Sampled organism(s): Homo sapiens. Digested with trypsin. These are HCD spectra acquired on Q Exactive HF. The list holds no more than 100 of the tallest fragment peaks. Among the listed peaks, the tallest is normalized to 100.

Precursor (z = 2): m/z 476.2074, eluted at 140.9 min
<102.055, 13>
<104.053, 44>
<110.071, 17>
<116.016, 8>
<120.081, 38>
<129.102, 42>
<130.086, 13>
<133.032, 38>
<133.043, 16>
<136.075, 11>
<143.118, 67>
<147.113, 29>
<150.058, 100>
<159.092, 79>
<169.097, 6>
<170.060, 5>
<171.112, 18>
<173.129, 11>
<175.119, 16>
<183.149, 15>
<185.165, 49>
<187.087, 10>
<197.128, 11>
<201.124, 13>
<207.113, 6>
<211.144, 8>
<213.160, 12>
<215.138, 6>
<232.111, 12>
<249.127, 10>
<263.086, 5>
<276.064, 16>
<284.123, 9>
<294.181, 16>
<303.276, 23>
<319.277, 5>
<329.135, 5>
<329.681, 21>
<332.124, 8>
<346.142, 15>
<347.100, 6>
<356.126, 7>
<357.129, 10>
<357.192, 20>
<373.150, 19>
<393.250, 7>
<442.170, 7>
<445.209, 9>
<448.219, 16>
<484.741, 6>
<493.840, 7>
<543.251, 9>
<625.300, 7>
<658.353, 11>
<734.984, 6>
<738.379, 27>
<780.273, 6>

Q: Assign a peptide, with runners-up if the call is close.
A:
1. GLWADC[Carbamidomethyl]VM: 0.95

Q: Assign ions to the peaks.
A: 104.053 imm M, 133.043 imm C(cam), 143.118 a2, 150.058 y1, 159.092 imm W, 171.112 b2, 249.127 y2, 347.100 internal-ADC[Carbamidomethyl], 357.192 b3, 373.150 internal-WAD, 543.251 b5

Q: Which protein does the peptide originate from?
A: Claudin-11 (CLDN11, O75508), residues 51 to 58.

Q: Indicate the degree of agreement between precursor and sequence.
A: The expected m/z is 476.2068, making the error +1.3 ppm.

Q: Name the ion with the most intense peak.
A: mz=150.058; ion=y1; description=the last residue (M), charge 1+

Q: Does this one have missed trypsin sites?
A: No site was missed.